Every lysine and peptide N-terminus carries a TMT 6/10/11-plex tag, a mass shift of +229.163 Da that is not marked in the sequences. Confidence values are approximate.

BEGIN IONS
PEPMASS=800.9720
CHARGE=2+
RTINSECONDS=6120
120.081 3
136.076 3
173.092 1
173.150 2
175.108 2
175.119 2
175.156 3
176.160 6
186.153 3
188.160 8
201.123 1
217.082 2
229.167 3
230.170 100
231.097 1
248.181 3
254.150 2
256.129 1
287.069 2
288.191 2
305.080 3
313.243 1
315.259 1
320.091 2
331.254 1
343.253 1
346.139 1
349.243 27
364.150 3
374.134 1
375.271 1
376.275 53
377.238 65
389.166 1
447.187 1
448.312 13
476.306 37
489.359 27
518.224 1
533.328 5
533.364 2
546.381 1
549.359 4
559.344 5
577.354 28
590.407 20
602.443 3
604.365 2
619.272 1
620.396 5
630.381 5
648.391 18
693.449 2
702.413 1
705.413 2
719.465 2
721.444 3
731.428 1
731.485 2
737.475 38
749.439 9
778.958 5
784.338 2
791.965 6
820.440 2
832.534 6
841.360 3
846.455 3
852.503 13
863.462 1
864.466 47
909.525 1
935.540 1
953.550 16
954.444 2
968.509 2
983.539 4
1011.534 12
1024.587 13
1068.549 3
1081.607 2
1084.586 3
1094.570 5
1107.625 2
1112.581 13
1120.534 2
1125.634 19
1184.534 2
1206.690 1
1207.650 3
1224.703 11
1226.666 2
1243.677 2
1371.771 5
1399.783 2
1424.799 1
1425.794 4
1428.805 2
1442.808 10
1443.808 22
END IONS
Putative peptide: FVTATDFTLK, 99%
PTMs: only the fixed ones
Theoretical neutral mass: 1599.9278 Da
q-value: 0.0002
From protein: Serine protease inhibitor 77Ba (Spn77Ba, Q0E8C8)
Organism: Drosophila melanogaster
Precursor neutral mass: 1599.929 Da
Peak labels: 376.275 is y1, 489.359 is y2, 590.407 is y3, 737.475 is y4, 852.503 is y5, 953.550 is y6, 1024.587 is y7, 1125.634 is y8, 1224.703 is y9, 377.238 is b1, 476.306 is b2, 577.354 is b3, 648.391 is b4, 749.439 is b5, 864.466 is b6, 1011.534 is b7, 1112.581 is b8, 719.465 is y4-H2O, 935.540 is y6-H2O, 1107.625 is y8-H2O, 1206.690 is y9-H2O, 559.344 is b3-H2O, 630.381 is b4-H2O, 731.428 is b5-H2O, 846.455 is b6-H2O, 1094.570 is b8-H2O, 1207.650 is b9-H2O, 349.243 is a1, 448.312 is a2, 549.359 is a3, 620.396 is a4, 721.444 is a5, 983.539 is a7, 1084.586 is a8, 791.965 is prec-H2O++, 173.092 is int TA, 201.123 is int VT, 217.082 is int TD, 346.139 is int TDF-H2O, 364.150 is int TDF, 389.166 is int TATD, 120.081 is imm. F, 230.170 is tag ion

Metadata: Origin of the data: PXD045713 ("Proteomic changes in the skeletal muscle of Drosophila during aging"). In terms of species, the sample is from Drosophila melanogaster. Conditions of this sample: run type: fraction series; strain: w1118; material: thorax (skeletal muscle), male; mixed conditions: age 1 week and 8 weeks; fraction: 9. Enzymatic digestion was performed using trypsin. Instrument and fragmentation method: Orbitrap Fusion, HCD.